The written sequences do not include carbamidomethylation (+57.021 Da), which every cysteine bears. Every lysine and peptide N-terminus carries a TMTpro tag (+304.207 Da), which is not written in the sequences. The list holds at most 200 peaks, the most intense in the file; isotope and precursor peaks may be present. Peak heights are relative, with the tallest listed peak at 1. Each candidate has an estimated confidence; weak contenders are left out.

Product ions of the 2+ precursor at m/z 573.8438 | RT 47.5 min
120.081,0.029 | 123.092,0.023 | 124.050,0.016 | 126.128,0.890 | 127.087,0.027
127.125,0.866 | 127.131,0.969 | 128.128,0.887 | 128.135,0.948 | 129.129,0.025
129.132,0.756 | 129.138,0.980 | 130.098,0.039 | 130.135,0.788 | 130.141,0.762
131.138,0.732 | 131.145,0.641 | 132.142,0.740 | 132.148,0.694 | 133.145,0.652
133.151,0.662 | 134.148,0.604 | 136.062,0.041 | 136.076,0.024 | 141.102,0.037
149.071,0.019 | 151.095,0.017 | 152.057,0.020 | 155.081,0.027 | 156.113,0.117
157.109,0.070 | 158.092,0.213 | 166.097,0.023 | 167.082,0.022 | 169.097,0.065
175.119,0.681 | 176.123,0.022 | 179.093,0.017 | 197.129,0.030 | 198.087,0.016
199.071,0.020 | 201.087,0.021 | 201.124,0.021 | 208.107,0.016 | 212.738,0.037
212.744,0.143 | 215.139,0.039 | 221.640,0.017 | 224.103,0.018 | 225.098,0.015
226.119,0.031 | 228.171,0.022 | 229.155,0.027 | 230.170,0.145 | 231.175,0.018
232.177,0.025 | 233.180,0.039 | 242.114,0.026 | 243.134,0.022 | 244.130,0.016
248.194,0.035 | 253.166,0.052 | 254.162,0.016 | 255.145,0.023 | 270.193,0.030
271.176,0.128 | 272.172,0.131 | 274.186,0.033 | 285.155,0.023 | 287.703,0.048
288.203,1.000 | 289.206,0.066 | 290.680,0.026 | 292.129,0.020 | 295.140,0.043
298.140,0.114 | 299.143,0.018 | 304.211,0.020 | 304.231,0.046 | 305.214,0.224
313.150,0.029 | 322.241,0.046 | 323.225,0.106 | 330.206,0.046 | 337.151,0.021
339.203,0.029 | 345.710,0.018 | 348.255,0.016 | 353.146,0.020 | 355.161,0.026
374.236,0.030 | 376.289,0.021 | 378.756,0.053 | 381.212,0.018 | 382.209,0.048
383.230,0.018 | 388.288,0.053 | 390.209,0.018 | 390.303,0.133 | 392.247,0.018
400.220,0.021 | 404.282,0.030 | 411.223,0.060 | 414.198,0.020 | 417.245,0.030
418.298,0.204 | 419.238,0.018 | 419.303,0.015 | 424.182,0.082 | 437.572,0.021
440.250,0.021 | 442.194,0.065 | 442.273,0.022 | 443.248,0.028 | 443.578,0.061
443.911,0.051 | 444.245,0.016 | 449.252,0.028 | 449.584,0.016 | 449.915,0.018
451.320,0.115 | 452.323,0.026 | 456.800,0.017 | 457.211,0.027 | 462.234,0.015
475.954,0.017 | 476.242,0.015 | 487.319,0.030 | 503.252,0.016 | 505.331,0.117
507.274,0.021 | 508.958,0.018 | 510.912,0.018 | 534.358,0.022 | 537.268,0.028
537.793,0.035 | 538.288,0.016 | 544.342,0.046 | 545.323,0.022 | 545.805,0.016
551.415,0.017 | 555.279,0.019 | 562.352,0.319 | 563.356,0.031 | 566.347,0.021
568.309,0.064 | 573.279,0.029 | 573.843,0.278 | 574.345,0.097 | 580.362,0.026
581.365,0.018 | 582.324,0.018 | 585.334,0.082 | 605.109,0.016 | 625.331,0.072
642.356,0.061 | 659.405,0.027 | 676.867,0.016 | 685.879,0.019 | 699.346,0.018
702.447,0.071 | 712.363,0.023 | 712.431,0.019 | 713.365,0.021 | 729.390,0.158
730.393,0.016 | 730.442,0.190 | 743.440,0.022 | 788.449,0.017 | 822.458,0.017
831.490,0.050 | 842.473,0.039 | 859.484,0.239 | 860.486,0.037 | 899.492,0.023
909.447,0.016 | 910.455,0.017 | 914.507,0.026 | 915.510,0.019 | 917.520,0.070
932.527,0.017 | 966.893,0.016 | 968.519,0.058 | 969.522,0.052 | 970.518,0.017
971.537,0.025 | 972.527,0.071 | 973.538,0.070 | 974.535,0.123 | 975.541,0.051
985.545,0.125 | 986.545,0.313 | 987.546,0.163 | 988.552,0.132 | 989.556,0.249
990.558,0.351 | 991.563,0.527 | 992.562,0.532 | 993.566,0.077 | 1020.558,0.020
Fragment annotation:
y2	288.20
reporter ion	129.14
reporter ion	127.13
reporter ion	128.14
reporter ion	126.13
reporter ion	128.13
reporter ion	127.13
reporter ion	130.14
reporter ion	130.14
reporter ion	129.13
reporter ion	132.14
reporter ion	131.14
reporter ion	132.15
y1	175.12
reporter ion	133.15
reporter ion	133.15
reporter ion	131.15
reporter ion	134.15
b3	562.35
precursor^2	573.84
b6	859.48
intact tag	305.21
y1-NH3	158.09
b1	418.30
b5	730.44
y7	729.39
a1	390.30
y2-NH3	271.18
b2	505.33
int. PAE	298.14
precursor^2 isotope	574.35
y5	585.33
y6-NH3	625.33
a5	702.45
y1-H2O	157.11
y2 isotope	289.21
int. PA	169.10
y5-NH3	568.31
y6	642.36
int. PAEL	411.22
a6	831.49
b3-H2O	544.34
int. EL-CO	215.14
int. PA-CO	141.10
b6 isotope	860.49
int. GPA	226.12
b3 isotope	563.36
y3	417.25
y2-H2O	270.19
b2-H2O	487.32
int. SGPA	313.15
b4	659.41
int. GP	155.08
int. GP-CO	127.09
int. SGP	242.11
int. GPAE	355.16
reporter ion	129.13
y7-NH3	712.36
y1 isotope	176.12
int. EL	243.13
a3	534.36
int. AE	201.09
y3-NH3	400.22
y7-NH3 isotope	713.37
b5-H2O	712.43
int. SGP-H2O	224.10
int. PAE isotope	299.14
y7 isotope	730.39
b1 isotope	419.30
Interpretation: LSGPAELR
Confidence: almost certain
Modified residues: only the fixed ones; Calculated mass: 1145.6729 Da; Precursor error: +0.1 ppm; Share of listed intensity explained: 74%; Bonds covered: 7 of 7; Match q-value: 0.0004; Source protein: Melanoma inhibitory activity protein 2 (Mia2, Q91ZV0); Location: 1227-1234; Organism: Mus musculus; Residues the ladder does not order: none

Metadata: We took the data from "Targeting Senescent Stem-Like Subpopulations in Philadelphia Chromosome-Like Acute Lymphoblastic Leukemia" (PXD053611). The biological source of the sample is Mus musculus. Peptides were produced with trypsin as the protease. Fragmentation by HCD; spectra measured on Q Exactive HF.